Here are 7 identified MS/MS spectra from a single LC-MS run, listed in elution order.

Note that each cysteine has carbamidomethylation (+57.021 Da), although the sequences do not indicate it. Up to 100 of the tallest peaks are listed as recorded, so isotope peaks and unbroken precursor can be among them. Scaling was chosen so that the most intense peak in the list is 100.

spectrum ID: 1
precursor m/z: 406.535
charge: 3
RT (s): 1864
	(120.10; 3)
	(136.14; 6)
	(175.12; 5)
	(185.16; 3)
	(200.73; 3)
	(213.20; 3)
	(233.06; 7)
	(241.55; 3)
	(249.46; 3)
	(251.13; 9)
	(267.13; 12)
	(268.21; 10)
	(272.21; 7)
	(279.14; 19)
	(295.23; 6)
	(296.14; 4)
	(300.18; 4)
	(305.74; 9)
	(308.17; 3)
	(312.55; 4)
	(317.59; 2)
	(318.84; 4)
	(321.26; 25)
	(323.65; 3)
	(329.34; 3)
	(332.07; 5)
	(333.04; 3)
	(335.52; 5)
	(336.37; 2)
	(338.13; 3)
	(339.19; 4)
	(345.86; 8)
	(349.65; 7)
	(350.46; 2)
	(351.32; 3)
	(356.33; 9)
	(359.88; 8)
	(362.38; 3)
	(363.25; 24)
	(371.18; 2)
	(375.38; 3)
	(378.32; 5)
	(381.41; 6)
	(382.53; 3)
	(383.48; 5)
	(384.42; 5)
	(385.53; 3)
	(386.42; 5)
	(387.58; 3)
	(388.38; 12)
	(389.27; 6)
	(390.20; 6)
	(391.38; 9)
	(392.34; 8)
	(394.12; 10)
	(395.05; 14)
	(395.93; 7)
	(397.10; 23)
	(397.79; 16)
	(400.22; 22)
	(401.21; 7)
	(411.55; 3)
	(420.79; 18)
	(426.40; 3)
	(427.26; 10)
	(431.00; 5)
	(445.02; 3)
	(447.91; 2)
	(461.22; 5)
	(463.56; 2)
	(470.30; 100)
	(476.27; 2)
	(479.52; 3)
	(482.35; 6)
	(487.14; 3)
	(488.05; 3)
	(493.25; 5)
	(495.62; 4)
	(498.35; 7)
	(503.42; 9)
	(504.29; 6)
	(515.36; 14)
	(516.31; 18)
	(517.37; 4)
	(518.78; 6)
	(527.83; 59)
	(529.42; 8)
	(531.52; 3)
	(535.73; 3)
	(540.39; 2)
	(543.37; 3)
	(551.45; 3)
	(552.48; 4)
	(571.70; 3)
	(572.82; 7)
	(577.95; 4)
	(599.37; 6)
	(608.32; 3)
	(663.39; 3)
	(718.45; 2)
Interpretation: YDVDDKGHIR
Estimated probability: 0.99
Formula: C52H80N16O18 | Intensity explained: 38% | Observed mass: 1216.583 Da
Fragment annotation:
175.12  y1+
482.35  y4+
305.74  y5++
363.25  y6++
420.79  y7++
470.30  y8++
527.83  y9++
279.14  b2+
493.25  b4+
608.32  b5+
397.10  b7++
388.38  b7-H2O++
251.13  a2+

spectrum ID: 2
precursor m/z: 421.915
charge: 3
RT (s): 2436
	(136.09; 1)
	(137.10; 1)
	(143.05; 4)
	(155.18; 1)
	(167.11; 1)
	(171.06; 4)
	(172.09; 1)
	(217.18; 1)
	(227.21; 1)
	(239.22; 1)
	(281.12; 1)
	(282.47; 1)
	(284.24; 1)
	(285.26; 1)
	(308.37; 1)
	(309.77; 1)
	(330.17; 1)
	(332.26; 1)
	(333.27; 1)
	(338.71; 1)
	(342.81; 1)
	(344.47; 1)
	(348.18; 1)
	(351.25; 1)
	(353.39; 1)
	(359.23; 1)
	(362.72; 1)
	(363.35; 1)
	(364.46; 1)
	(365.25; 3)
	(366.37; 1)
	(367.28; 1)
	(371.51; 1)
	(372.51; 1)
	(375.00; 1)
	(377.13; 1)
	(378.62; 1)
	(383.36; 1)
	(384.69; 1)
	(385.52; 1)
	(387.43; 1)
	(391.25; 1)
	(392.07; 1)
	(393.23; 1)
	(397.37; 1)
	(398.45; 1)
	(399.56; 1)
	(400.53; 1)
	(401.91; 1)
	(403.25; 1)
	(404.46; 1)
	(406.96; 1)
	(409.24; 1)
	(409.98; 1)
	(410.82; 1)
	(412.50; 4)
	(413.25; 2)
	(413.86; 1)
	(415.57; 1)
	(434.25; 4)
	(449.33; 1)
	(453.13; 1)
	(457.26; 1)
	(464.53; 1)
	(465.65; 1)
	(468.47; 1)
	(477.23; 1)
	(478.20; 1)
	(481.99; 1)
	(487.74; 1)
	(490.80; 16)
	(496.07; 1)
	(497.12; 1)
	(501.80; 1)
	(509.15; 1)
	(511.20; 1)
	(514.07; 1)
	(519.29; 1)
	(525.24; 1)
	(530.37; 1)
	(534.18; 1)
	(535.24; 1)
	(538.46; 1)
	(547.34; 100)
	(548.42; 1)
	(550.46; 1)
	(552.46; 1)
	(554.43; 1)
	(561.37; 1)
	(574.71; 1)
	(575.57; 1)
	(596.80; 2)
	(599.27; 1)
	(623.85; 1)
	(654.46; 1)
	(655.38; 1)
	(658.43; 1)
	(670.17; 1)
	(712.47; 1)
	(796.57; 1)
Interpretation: AVIIATGAEYKK
Estimated probability: 0.90
Formula: C58H98N14O17 | Intensity explained: 72% | Observed mass: 1262.723 Da
Fragment annotation:
434.25  y8++
490.80  y9++
547.34  y10++
365.25  y10+++
171.06  b2+
143.05  a2+

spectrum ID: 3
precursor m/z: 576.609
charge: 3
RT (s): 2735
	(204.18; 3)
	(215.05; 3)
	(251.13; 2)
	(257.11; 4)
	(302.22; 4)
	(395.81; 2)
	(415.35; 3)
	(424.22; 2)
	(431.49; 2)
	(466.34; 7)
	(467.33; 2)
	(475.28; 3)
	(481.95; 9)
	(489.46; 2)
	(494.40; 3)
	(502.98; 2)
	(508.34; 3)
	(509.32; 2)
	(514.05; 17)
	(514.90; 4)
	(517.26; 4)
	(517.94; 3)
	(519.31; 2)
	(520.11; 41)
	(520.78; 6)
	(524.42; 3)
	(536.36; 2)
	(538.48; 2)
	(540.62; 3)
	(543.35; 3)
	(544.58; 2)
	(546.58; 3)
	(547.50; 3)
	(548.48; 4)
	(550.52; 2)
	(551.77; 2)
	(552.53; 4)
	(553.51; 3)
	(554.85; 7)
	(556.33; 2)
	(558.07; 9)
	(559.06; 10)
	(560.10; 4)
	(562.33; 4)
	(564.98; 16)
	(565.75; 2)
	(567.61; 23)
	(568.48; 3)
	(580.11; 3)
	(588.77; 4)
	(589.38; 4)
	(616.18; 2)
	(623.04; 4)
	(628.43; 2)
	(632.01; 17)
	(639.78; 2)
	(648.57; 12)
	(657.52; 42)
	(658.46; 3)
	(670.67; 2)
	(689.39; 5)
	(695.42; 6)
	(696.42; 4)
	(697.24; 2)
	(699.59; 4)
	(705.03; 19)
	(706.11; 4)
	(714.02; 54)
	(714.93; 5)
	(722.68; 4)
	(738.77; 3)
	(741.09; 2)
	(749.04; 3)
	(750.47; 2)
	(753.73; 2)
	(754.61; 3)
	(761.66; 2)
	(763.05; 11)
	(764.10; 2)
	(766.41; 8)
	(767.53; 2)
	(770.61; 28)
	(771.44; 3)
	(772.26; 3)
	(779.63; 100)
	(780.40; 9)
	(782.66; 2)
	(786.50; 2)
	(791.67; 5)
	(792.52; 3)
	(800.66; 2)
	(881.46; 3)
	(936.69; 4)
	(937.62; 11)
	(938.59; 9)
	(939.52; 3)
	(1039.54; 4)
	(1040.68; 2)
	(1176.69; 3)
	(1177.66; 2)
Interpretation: GLMIHHTGDANDYVGK
Estimated probability: 0.99
Formula: C74H114N22O24S | Intensity explained: 54% | Observed mass: 1726.805 Da
Fragment annotation:
204.18  y2+
466.34  y4+
695.42  y6+
766.41  y7+
881.46  y8+
1039.54  y10+
1176.69  y11+
657.52  y12++
714.02  y13++
779.63  y14++
558.07  y15+++
302.22  b3+
689.39  b6+
481.95  b9++
632.01  b12++
763.05  b14++
648.57  y12-H2O++
770.61  y14-H2O++
520.11  y10++ or y14+++
467.33  y4+ isotope
767.53  y7+ isotope
1040.68  y10+ isotope
1177.66  y11+ isotope

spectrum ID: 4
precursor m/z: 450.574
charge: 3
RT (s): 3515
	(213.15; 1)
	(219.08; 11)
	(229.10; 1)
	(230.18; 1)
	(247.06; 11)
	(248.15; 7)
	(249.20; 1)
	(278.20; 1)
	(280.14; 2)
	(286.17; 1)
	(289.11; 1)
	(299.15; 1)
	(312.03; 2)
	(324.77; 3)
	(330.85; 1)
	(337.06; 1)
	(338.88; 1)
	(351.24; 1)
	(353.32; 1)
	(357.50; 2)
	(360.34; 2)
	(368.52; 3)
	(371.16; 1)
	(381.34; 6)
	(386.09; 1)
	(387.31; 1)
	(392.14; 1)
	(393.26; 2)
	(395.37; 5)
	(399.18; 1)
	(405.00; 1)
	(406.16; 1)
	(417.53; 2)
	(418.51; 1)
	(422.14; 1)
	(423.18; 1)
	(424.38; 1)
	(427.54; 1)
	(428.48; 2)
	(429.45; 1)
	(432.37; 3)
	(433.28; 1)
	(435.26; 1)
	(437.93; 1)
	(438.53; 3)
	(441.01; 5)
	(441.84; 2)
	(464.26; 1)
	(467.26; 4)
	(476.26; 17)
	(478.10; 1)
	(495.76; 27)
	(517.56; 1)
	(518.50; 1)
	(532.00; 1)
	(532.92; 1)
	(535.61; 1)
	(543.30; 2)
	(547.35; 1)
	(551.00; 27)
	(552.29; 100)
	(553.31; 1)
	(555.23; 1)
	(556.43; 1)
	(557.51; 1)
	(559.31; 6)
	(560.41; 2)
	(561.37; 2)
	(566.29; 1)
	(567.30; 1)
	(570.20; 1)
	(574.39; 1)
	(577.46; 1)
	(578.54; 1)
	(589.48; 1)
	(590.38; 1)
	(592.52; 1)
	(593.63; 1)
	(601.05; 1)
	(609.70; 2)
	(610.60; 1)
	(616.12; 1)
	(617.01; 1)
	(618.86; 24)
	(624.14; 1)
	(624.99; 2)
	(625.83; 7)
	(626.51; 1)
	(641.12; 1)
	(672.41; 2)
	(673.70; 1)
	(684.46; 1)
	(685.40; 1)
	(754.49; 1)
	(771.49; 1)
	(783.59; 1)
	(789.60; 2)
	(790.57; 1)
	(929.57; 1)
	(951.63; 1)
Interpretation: VFIGGTDIEKDR
Estimated probability: 0.90
Formula: C59H96N16O20 | Intensity explained: 45% | Observed mass: 1348.700 Da
Fragment annotation:
495.76  y9++
552.29  y10++
625.83  y11++
247.06  b2+
360.34  b3+
672.41  b7-H2O+
219.08  a2+

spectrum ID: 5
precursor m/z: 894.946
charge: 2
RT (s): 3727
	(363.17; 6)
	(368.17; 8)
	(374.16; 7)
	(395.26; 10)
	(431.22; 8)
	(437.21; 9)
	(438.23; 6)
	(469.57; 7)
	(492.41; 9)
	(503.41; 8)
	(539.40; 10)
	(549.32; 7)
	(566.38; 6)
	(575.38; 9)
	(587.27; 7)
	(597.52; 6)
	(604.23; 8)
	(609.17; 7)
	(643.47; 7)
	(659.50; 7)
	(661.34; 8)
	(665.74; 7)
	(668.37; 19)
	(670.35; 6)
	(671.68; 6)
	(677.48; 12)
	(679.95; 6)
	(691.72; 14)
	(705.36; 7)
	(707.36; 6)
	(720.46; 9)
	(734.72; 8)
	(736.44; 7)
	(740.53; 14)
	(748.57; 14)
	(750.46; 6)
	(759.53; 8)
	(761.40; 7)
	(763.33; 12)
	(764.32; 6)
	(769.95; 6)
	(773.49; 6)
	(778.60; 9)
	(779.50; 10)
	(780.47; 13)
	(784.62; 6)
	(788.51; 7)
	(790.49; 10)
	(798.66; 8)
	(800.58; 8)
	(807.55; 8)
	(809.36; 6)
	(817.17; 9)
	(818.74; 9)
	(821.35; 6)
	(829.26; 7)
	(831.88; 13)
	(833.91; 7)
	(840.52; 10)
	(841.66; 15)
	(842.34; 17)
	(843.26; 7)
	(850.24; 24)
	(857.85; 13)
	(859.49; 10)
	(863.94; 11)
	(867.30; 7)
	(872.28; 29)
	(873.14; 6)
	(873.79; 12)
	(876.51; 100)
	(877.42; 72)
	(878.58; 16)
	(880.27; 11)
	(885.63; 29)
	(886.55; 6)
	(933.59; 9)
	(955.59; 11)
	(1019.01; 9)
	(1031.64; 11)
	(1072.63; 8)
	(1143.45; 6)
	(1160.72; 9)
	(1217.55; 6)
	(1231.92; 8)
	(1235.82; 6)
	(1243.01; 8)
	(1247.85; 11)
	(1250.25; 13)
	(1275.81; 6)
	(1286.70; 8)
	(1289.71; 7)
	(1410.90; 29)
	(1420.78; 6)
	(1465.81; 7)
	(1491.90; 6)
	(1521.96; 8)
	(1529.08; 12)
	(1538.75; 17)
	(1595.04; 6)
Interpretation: HLQYSETANELELNK
Estimated probability: 0.99
Formula: C77H121N21O28 | Intensity explained: 14% | Observed mass: 1787.877 Da
Fragment annotation:
503.41  y4+
1031.64  y9+
1160.72  y10+
1247.85  y11+
1410.90  y12+
1538.75  y13+
1286.70  b11+
1529.08  b13+
1521.96  y13-NH3+
740.53  b6-H2O+
841.66  b7-H2O+ or y7-H2O+
859.49  b7+ or y7+

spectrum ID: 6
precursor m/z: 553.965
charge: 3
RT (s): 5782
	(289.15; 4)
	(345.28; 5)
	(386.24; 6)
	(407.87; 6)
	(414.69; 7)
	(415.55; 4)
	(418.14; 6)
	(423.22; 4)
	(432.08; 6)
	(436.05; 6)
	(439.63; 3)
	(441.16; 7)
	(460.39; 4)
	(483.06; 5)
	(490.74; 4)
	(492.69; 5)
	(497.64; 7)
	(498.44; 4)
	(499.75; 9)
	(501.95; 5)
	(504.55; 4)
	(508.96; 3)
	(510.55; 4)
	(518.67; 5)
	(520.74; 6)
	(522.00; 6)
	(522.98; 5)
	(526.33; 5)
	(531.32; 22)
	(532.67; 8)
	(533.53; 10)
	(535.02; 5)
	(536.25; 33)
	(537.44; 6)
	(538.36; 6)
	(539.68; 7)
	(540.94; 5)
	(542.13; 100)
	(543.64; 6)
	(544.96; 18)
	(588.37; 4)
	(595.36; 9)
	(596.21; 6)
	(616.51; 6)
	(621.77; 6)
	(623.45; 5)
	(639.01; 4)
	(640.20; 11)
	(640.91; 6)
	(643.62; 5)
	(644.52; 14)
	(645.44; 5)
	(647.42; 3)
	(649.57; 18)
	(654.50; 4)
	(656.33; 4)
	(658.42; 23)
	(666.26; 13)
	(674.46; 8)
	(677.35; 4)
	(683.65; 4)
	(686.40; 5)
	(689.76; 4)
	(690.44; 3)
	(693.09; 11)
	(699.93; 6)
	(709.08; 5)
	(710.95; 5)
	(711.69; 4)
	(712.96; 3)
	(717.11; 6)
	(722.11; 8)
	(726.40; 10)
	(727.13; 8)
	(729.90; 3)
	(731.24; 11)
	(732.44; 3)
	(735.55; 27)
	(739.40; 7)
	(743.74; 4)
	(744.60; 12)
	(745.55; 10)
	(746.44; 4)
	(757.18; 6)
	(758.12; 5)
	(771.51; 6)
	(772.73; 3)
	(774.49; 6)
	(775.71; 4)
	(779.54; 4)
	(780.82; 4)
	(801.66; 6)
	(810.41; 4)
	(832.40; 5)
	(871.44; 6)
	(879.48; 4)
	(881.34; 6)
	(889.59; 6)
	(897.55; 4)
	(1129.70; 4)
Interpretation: TAATPSEIGSTLIEAAK
Estimated probability: 0.99
Formula: C71H122N18O27 | Intensity explained: 20% | Observed mass: 1658.873 Da
Fragment annotation:
531.32  y5+
644.52  y6+
889.59  y9+
744.60  y15++
345.28  b4+
771.51  b8+
1129.70  b12+
649.57  y13-H2O++
735.55  y15-H2O++
499.75  b11-H2O++
658.42  b7+ or y13++
645.44  y6+ isotope

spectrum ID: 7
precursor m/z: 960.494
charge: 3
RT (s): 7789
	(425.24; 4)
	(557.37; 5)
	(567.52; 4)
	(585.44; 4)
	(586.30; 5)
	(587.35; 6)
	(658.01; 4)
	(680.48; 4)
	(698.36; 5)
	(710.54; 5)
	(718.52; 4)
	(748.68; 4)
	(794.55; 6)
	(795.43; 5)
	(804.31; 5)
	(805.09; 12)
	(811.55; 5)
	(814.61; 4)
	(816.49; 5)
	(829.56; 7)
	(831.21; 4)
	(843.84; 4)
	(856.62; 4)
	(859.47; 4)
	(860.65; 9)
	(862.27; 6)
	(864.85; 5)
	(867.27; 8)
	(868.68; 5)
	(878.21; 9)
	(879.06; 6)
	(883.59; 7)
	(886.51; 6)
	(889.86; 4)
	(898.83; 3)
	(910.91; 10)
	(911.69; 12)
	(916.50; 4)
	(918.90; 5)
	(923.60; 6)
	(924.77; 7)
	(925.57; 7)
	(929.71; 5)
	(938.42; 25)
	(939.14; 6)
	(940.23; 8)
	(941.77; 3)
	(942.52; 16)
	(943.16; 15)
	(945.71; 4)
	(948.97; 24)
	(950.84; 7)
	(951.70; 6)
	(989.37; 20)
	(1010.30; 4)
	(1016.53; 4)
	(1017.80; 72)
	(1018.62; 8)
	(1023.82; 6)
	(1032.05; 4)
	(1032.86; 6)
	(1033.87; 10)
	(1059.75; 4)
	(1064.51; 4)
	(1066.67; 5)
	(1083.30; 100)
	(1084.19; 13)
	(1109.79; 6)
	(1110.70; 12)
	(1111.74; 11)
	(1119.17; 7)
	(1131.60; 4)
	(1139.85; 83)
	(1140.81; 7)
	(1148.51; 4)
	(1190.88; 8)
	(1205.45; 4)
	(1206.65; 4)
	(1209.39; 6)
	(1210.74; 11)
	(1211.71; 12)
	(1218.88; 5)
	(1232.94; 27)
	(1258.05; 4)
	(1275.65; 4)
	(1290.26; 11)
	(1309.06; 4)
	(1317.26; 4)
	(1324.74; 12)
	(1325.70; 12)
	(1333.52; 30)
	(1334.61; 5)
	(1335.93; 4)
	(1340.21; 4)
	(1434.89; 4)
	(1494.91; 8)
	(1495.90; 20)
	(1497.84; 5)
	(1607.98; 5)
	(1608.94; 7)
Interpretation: LTSNWLMGGVNEYLNKNQVELLDTK
Estimated probability: 0.90
Formula: C127H203N33O41S | Intensity explained: 38% | Observed mass: 2878.460 Da
Fragment annotation:
718.52  y6+
989.37  y17++
1017.80  y18++
1083.30  y19++
1139.85  y20++
1232.94  y21++
1333.52  y23++
1032.05  b18++
698.36  b6-NH3+
942.52  b9-H2O+
910.91  b16++ or y15++

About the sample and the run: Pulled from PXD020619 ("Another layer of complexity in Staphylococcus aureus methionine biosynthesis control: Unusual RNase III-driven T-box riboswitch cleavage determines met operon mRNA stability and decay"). Sample from Staphylococcus aureus subsp. aureus str. Newman. The peptides come from proteins digested with trypsin. Tandem mass spectra were obtained by CID. Fragment tolerance: 0.5 m/z.